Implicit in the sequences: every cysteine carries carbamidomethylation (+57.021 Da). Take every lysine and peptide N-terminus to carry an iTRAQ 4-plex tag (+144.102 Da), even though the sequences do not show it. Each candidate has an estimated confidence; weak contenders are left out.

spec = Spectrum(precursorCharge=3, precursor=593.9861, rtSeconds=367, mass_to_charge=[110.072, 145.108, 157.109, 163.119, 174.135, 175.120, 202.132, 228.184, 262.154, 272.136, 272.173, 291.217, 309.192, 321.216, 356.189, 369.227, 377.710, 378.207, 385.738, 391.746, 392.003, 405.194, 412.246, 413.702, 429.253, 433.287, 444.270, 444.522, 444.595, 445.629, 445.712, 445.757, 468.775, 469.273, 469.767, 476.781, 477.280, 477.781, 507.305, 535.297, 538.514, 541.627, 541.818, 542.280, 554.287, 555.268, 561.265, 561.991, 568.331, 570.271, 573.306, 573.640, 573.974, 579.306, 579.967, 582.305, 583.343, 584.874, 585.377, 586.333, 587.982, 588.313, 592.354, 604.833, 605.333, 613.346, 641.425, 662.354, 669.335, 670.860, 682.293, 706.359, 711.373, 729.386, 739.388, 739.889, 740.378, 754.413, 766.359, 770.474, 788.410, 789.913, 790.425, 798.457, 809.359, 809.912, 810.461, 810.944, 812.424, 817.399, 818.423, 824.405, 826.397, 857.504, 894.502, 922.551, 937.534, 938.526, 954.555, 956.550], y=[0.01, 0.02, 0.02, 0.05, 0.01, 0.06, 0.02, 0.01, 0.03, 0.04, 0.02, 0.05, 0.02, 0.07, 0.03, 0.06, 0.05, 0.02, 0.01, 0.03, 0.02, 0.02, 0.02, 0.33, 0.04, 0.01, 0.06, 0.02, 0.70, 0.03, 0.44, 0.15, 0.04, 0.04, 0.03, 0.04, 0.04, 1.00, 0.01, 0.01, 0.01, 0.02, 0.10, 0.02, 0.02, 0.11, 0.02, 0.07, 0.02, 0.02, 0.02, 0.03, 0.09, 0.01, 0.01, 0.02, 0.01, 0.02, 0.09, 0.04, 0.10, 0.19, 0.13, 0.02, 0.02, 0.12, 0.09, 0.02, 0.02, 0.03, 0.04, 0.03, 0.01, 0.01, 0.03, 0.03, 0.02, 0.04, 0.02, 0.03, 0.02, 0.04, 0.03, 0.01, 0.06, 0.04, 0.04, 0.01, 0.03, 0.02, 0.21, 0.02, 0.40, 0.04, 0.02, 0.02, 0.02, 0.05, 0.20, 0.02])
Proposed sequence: GTHDRDPSEKPPR
Confidence: very high
Modified residues: only the fixed ones
Elemental formula: C69[13C]6H122N24[15N]2O24
Monoisotopic mass: 1778.9267 Da
Source protein: Cytoplasmic 60S subunit biogenesis factor ZNF622 (ZNF622, Q969S3)
Location: 167-179
Taxon: Homo sapiens
Observed mass: 1778.936 Da
Order not shown by the fragments: none
Matched peaks:
imm H: 110.07
y(1)-18: 157.11
a(1): 174.14
y(1): 175.12
b(1): 202.13
int(DR): 272.14
y(2): 272.17
y(4)^2: 321.22
b(5)^2: 356.19
y(3): 369.23
y(5)^2: 385.74
a(3): 412.25
b(6)^2: 413.70
y(6)^2: 429.25
y(7)-18^2: 468.78
y(7)-18^2 isotope: 469.27
y(7)^2: 477.78
y(8)^2: 535.30
b(4): 555.27
b(9)-18^2: 561.27
b(9)^2: 570.27
int(PSEK): 586.33
prec-18^3: 587.98
prec-17^3: 588.31
y(9)-17^2: 604.83
y(9)-17^2 isotope: 605.33
y(9)^2: 613.35
y(4): 641.43
y(10)^2: 670.86
b(5): 711.37
y(11)^2: 739.39
y(11)^2 isotope: 739.89
y(5): 770.47
y(12)^2: 789.91
b(6): 826.40
y(6): 857.50
y(7)-17: 937.53
y(7): 954.56

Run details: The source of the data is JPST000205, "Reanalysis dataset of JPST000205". Species of origin: Homo sapiens. The sample: strain: HCT116; material: cells; health: colorectal cancer; itraq mix: metastatic clone (116, 117) vs non-metastatic parent clone (114, 115). The digesting enzyme was trypsin. Source instrument: LTQ Orbitrap Velos.